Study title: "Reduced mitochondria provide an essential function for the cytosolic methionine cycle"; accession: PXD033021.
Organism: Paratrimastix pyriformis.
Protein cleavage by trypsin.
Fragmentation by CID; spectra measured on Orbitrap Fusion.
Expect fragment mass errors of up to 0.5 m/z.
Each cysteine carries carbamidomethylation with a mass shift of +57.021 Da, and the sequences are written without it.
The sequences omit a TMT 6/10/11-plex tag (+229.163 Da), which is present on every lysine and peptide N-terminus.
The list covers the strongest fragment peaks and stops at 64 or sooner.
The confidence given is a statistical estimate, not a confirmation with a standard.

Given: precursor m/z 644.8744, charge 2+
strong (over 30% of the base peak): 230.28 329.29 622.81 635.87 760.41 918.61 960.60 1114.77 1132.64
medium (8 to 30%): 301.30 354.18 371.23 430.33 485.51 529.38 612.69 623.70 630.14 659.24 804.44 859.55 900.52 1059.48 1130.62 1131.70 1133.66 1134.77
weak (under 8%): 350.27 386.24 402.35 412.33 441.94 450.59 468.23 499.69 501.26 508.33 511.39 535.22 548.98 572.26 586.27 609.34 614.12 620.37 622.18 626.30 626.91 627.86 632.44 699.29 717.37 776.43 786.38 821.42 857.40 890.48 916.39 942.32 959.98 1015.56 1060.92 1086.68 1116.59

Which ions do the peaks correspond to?
371.23 [y(3)]; 485.51 [y(4)]; 572.26 [y(5)]; 659.24 [y(6)]; 760.41 [y(7)]; 859.55 [y(8)]; 960.60 [y(9)]; 329.29 [b(1)]; 430.33 [b(2)]; 529.38 [b(3)]; 717.37 [b(5)]; 804.44 [b(6)]; 918.61 [b(7)]; 1015.56 [b(8)]; 1114.77 [b(9)]; 354.18 [y(3)-NH3]; 468.23 [y(4)-NH3]; 412.33 [b(2)-H2O]; 511.39 [b(3)-H2O]; 786.38 [b(6)-H2O]; 900.52 [b(7)-H2O]; 301.30 [a(1)]; 402.35 [a(2)]; 501.26 [a(3)]; 1086.68 [a(9)]; 635.87 [precursor-H2O++]

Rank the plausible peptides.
{"VTVTSSNPVR": "confident"}

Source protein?
Protein kinase domain-containing protein (PAPYR_9454, A0ABQ8U8A8), residues 665 to 674.

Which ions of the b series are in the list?
b1, b2, b3, b5, b6, b7, b8 and b9.

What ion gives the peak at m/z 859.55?
m/z 859.55 is identified as y(8), representing the last 8 residues (VTSSNPVR), charge 1+.

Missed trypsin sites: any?
No missed sites.